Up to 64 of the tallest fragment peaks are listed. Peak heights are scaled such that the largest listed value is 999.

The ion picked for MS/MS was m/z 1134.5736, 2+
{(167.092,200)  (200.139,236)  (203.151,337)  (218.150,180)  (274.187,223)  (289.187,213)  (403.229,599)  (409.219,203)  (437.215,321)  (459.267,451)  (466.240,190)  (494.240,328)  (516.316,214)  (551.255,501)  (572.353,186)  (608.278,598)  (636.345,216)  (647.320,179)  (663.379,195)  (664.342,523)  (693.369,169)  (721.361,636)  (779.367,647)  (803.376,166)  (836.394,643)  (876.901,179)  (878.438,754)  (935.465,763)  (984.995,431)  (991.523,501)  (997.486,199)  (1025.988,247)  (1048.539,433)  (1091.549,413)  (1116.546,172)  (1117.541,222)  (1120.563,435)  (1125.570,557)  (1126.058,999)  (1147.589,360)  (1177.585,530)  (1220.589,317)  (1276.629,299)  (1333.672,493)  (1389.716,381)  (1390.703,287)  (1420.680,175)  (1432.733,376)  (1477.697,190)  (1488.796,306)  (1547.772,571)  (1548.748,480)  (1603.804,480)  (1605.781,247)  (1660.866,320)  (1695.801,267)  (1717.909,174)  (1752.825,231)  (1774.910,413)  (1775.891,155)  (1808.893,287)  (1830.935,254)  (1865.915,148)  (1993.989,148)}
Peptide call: LGEH[Carbamidomethyl]NIDVLEGNEQFINAAK (65%) or anything else (35%)
Neutral mass: 2267.133 Da
Assignments:
y_2: 218.150
y_3: 289.187
y_4: 403.229
y_5: 516.316
y_6: 663.379
y_10: 1091.549
y_11: 1220.589
y_12: 1333.672
y_13: 1432.733
y_14: 1547.772
y_15: 1660.866
y_16: 1774.910
y_17(2+): 984.995
b_4: 494.240
b_5: 608.278
b_6: 721.361
b_7: 836.394
b_8: 935.465
b_9: 1048.539
b_10: 1177.585
b_13: 1477.697
b_14: 1605.781
b_14(2+): 803.376
b_15: 1752.825
b_15(2+): 876.901
b_16: 1865.915
b_18(2+): 1025.988
y_2-H2O: 200.139
a_4: 466.240
a_6: 693.369
parent-H2O(2+): 1125.570
parent-NH3(2+): 1126.058
EH[Carbamidomethyl]NI internal: 551.255

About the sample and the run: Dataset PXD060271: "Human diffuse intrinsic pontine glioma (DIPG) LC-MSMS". Origin (species): Homo sapiens. Recorded for this sample: material: cells; extract: anti-Flag immunoprecipitation. The peptides come from proteins digested with trypsin. Instrument = Q Exactive HF; fragmentation = HCD.